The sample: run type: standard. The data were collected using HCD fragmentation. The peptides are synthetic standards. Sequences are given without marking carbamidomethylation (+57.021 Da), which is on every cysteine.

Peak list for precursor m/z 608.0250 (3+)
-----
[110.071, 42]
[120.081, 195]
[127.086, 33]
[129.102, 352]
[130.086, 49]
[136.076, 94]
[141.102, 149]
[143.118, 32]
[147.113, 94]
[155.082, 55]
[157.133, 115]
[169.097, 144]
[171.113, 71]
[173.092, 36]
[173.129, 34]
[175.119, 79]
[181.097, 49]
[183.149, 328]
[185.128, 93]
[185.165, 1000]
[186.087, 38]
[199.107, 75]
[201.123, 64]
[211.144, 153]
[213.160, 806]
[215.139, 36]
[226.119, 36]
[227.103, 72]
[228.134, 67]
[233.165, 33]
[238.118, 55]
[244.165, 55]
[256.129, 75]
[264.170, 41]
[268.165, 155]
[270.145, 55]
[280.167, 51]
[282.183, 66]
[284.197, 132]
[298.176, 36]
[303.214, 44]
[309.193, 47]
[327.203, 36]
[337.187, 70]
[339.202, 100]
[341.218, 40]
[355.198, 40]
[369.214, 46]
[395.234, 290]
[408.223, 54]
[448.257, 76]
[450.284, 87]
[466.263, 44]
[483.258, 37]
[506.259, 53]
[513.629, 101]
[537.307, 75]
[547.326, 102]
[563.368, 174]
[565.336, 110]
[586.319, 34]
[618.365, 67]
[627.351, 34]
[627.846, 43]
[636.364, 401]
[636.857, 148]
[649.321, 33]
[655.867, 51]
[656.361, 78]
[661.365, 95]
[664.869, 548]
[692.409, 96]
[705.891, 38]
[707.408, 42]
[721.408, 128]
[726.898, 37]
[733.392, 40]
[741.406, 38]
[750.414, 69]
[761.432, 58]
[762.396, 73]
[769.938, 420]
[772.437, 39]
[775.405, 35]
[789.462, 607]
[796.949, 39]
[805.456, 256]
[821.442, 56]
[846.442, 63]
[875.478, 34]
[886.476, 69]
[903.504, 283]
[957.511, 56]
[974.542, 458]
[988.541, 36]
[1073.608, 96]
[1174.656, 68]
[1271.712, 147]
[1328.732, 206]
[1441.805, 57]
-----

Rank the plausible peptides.
LVAPLGPTVANPELFRK [99%]

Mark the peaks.
120.081: F immonium; 127.086: internal-GP-CO; 129.102: y1-H2O; 130.086: y1-NH3; 141.102: internal-AP-CO; 143.118: internal-VA-CO; 147.113: y1; 155.082: internal-GP; 169.097: internal-AP; 171.113: internal-VA; 173.129: internal-TV-CO; 181.097: internal-PT-H2O; 183.149: internal-PL-CO; 185.165: a2; 186.087: internal-AN; 199.107: internal-PT; 201.123: internal-TV; 211.144: internal-PL; 213.160: b2; 227.103: internal-PE; 238.118: internal-GPT-H2O; 256.129: internal-GPT; 268.165: internal-VAP; 280.167: internal-PTV-H2O; 282.183: internal-APL; 284.197: b3; 298.176: internal-PTV; 303.214: y2; 339.202: internal-APLG; 355.198: internal-GPTV; 369.214: internal-LGPT; 395.234: y6 2+; 450.284: y3; 466.263: internal-PLGPT; 483.258: internal-PTVAN; 513.629: y14 3+; 537.307: y9 2+; 563.368: y4; 565.336: internal-PLGPTV; 627.351: y11-H2O 2+; 627.846: y11-NH3 2+; 636.364: y11 2+; 655.867: y12-H2O 2+; 656.361: y12-NH3 2+; 664.869: y12 2+; 692.409: y5; 721.408: y13 2+; 769.938: y14 2+; 772.437: y6-NH3; 789.462: y6; 796.949: y15-NH3 2+; 805.456: y15 2+; 886.476: y7-NH3; 903.504: y7; 957.511: y8-NH3; 974.542: y8; 1073.608: y9; 1174.656: y10; 1271.712: y11; 1328.732: y12; 1441.805: y13